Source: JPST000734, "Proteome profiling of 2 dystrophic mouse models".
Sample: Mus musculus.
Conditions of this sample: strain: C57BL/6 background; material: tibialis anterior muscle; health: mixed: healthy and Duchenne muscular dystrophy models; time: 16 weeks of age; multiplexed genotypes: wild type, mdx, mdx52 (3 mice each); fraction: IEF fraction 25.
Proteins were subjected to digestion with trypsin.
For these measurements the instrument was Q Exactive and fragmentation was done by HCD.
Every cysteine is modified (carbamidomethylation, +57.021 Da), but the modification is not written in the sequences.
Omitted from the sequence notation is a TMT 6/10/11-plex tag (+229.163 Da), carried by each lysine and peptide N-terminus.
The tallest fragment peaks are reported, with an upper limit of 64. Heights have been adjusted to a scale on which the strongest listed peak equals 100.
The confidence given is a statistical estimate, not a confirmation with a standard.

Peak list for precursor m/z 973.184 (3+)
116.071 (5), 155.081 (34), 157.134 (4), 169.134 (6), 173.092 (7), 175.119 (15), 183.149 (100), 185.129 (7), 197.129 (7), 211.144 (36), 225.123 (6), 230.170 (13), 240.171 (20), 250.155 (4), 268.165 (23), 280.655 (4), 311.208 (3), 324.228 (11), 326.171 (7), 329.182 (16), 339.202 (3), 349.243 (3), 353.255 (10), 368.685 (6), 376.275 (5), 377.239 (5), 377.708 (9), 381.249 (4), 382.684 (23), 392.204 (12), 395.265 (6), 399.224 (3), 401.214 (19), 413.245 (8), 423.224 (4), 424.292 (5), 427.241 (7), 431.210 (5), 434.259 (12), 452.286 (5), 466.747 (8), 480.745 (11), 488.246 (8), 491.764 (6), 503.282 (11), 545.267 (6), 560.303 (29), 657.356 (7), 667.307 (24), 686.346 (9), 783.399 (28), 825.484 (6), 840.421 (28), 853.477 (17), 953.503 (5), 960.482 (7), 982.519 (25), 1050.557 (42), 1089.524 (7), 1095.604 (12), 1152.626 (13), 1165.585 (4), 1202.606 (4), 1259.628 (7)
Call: not identified
Neutral mass: 2916.530 Da